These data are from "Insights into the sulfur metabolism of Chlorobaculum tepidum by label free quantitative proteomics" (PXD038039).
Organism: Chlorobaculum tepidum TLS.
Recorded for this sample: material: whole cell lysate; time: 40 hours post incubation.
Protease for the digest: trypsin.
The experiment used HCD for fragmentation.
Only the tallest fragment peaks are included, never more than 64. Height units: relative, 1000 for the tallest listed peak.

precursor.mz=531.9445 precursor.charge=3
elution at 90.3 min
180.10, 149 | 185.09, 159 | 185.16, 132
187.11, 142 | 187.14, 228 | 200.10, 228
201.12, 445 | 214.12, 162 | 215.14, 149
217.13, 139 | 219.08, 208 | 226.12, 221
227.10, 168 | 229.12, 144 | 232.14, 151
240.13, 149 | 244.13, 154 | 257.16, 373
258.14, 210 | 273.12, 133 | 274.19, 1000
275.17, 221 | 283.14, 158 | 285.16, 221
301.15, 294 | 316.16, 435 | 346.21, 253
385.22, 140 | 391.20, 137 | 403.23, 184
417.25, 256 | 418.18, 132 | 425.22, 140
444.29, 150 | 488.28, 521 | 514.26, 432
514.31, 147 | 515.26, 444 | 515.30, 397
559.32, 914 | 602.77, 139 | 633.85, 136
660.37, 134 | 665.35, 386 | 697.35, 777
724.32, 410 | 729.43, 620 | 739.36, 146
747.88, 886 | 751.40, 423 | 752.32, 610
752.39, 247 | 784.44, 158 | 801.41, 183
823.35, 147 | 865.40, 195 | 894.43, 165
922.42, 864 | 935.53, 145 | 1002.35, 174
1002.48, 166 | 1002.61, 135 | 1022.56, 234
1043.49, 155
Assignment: unassigned
Precursor neutral mass: 1592.812 Da